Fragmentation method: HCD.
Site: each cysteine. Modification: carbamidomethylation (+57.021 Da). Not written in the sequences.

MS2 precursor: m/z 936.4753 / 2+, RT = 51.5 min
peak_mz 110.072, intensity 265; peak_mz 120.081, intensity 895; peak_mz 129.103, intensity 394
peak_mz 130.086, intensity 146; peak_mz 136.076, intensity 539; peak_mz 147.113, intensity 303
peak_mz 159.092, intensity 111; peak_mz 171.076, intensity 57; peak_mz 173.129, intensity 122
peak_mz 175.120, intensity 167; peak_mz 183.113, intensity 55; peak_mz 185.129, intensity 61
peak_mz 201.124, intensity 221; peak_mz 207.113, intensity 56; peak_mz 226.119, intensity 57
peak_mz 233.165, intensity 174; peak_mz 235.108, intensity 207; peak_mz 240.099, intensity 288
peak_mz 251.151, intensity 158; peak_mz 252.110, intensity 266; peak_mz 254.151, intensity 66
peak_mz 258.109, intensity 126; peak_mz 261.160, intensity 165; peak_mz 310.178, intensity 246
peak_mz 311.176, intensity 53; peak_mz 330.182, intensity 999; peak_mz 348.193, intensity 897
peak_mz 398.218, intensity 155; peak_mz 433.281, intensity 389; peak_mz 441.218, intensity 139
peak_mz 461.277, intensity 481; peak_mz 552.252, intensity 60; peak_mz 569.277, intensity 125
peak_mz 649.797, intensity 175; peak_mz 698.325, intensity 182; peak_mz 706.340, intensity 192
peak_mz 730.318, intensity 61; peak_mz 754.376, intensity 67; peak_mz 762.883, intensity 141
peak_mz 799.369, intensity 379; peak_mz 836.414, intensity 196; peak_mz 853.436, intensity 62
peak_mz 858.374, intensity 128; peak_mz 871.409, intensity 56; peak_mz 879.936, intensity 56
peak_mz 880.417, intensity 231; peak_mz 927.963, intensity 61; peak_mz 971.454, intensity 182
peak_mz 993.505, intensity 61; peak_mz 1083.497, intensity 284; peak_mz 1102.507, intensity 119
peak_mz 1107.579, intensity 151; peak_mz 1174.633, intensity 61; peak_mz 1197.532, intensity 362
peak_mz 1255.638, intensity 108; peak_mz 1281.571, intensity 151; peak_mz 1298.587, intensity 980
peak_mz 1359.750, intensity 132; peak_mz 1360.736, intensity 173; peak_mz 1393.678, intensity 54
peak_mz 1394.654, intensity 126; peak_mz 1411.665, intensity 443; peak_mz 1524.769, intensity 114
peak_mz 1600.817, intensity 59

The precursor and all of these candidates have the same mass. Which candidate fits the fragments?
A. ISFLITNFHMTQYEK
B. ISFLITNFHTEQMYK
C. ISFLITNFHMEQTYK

Option B: ISFLITNFHTEQMYK.

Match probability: 0.99
Peak identities: Imm-H at 110.072, Imm-F at 120.081, y1-H2O at 129.103, y1-NH3 at 130.086, Imm-Y at 136.076, y1 at 147.113, a2 at 173.129, b2-H2O at 183.113, b2 at 201.124, SF-CO internal at 207.113, FL-CO internal at 233.165, SF internal at 235.108, EQ-H2O internal at 240.099, EQ internal at 258.109, FL internal at 261.160, y2 at 310.178, b3-H2O at 330.182, b3 at 348.193, a4 at 433.281, y3 at 441.218, b4 at 461.277, y4-NH3 at 552.252, y4 at 569.277, y10++ at 649.797, y5 at 698.325, y11++ at 706.340, y12-NH3++ at 754.376, y12++ at 762.883, y6 at 799.369, y13++ at 836.414, y14++ at 879.936, precursor-NH3++ at 927.963, y8 at 1083.497, b10 at 1174.633, y9 at 1197.532, y10-NH3 at 1281.571, y10 at 1298.587, y11-NH3 at 1394.654, y11 at 1411.665, y12 at 1524.769